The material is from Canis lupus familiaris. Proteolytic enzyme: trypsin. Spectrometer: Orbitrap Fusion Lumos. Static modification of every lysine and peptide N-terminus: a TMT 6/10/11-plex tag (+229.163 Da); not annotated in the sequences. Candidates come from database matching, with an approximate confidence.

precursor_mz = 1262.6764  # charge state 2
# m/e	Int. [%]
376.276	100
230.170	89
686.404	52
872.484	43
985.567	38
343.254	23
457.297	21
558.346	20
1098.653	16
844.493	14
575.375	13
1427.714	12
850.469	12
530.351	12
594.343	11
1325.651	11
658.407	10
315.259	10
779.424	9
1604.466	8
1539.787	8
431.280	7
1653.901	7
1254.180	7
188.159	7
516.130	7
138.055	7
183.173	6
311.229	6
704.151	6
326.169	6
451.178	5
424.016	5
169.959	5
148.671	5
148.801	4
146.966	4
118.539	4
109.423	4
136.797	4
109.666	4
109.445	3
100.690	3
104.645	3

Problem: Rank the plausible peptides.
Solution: INTQWLLTSGTTEANAW(diox)K [fairly confident, 90%]

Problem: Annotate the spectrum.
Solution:
m/z 376.276: y(1)
m/z 594.343: y(2)
m/z 779.424: y(4)
m/z 850.469: y(5)
m/z 1325.651: y(10)
m/z 1539.787: y(12)
m/z 343.254: b(1)
m/z 457.297: b(2)
m/z 558.346: b(3)
m/z 686.404: b(4)
m/z 872.484: b(5)
m/z 985.567: b(6)
m/z 1098.653: b(7)
m/z 315.259: a(1)
m/z 530.351: a(3)
m/z 658.407: a(4)
m/z 844.493: a(5)
m/z 230.170: whole tag

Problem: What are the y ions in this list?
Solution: y1, y2, y4, y5, y10 and y12.

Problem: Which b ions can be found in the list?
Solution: b1, b2, b3, b4, b5, b6 and b7.

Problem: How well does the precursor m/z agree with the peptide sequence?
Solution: The theoretical value, m/z 1262.6760, yields a relative error of +0.3 ppm.